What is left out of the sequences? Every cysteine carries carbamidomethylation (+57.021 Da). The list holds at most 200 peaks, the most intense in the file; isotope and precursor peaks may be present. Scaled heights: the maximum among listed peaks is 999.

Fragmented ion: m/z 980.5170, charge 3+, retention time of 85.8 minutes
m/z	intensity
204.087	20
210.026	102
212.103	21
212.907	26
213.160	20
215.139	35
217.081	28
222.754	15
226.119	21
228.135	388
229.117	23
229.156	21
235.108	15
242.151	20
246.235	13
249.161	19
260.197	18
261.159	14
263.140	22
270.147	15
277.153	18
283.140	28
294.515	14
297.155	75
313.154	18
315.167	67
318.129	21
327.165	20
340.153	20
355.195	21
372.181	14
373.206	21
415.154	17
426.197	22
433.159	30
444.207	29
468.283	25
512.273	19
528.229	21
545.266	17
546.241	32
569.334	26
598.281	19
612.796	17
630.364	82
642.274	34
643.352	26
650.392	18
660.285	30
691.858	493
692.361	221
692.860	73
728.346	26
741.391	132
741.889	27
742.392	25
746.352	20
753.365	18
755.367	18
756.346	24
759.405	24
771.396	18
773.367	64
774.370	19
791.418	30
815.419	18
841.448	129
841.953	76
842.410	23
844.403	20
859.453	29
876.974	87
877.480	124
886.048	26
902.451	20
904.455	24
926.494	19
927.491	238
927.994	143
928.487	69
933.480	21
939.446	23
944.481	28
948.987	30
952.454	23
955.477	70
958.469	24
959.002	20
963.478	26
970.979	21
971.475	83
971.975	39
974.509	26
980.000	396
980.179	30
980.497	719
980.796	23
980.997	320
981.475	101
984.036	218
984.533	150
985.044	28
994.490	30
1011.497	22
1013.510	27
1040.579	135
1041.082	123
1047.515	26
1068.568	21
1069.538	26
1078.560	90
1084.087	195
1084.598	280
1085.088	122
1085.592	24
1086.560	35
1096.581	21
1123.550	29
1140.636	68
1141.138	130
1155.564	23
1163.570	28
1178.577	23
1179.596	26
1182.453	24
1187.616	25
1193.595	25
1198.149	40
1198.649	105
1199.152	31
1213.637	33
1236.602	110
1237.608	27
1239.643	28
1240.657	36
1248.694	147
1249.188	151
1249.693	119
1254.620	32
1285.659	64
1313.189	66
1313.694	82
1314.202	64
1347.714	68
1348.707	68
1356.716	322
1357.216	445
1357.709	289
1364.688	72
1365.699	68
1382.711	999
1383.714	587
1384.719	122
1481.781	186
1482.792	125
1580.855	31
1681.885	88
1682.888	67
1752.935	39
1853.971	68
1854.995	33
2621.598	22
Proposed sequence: NISETDLSLLTATVVPPSGREEPCLLK [secure]
Elemental formula: C127H215N33O44S; Theoretical neutral mass: 2938.5321 Da; Precursor error: -1.0 ppm; Organism: Homo sapiens; Order not fixed by the main ion series: N1-I2, P17-E21, P23-L25, L26-K27
Peaks accounted for: 1382.711 y12 | 1383.714 y12 isotope | 691.858 y12²⁺ | 1357.216 y25²⁺ isotope | 228.135 b2 | 1356.716 y25²⁺ | 1357.709 y25²⁺ 2nd isotope | 1084.598 y20²⁺ isotope | 927.491 y17²⁺ | 692.361 y12²⁺ isotope | 984.036 y18²⁺ | 1084.087 y20²⁺ | 1481.781 y13 | 984.533 y18²⁺ isotope | 927.994 y17²⁺ isotope | 1040.579 y19²⁺ | 741.391 y13²⁺ | 1141.138 y21²⁺ isotope | 841.448 y15²⁺ | 1482.792 y13 isotope | 877.480 y16²⁺ isotope | 1041.082 y19²⁺ isotope | 1384.719 y12 2nd isotope | 1198.649 y22²⁺ isotope | 1681.885 y15 | 876.974 y16²⁺ | 630.364 y5 | 1313.694 y24²⁺ isotope | 841.953 y15²⁺ isotope | 297.155 b3-H2O | 692.860 y12²⁺ 2nd isotope | 1364.688 y12-H2O | 955.477 b9-H2O | 1365.699 y12-H2O isotope | 1347.714 y25-H2O²⁺ | 1853.971 y17 | 1140.636 y21²⁺ | 1682.888 y15 isotope | 315.167 b3 | 1313.189 y24²⁺ | 1314.202 y24²⁺ 2nd isotope | 1285.659 y11 | 773.367 b7 | 1198.149 y22²⁺ | 1752.935 y16 | 215.139 internal LT | 1086.560 b10 | 642.274 b6-H2O | 1199.152 y22²⁺ 2nd isotope | 1580.855 y14 | 433.159 internal SETD | 660.285 b6 | 444.207 b4 | 217.081 internal SE | 741.889 y13²⁺ isotope | 1069.538 b10-NH3 | 974.509 p-H2O³⁺ | 1187.616 b11 | 742.392 y13²⁺ 2nd isotope | 759.405 y6 | 756.346 b7-NH3 | 229.117 internal DL | 426.197 b4-H2O | 1068.568 b10-H2O | 373.206 internal TATV | 528.229 b5-NH3 | 318.129 internal SET | 774.370 b7 isotope | 260.197 y2 | 755.367 b7-H2O

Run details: Source organism: Homo sapiens. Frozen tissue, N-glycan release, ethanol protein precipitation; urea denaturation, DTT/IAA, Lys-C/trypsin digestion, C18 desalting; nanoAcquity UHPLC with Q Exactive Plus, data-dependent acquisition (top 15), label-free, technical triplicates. Conditions of this sample: material: lung tissue; clinical group: lung adenocarcinoma tumor; method: nanoLC-MS/MS, Q Exactive Plus, data-dependent, label-free. MS2 fragmentation method: HCD.